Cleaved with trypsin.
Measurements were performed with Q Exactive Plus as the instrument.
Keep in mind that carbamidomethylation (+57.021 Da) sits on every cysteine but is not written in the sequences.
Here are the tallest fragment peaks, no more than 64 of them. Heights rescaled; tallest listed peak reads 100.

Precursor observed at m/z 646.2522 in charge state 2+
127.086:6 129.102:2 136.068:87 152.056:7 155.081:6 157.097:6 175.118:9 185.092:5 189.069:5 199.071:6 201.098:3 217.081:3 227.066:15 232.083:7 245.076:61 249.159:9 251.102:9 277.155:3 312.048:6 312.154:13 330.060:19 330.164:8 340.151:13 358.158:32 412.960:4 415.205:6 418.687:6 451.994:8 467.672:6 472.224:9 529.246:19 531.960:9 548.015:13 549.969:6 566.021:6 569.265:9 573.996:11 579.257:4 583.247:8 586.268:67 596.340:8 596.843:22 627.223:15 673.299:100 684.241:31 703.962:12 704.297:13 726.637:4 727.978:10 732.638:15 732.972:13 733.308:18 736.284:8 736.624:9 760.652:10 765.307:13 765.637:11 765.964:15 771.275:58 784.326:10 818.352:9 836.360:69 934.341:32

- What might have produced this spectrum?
  EDIYSGGGGGGS(ph)R
Conf.: 99%

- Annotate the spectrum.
  y1 175.118, y7 627.223, y8 684.241, y9 771.275, y10 934.341, y10²⁺ 467.672, b2 245.076, b3 358.158, y5-H3PO4 415.205, y6-H3PO4 472.224, y7-H3PO4 529.246, y8-H3PO4 586.268, y9-H3PO4 673.299, y10-H3PO4 836.360, y10-H3PO4²⁺ 418.687, b2-H2O 227.066, b3-H2O 340.151, a2 217.081, a3 330.164, int IY-CO 249.159, int YS 251.102, int IY 277.155

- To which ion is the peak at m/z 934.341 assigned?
  The identity of the m/z 934.341 peak is y10: the last 10 residues (YSGGGGGGSR), charge 1+.

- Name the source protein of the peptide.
  Heterogeneous nuclear ribonucleoprotein A0 (HNRNPA0, Q13151), residues 177 to 189.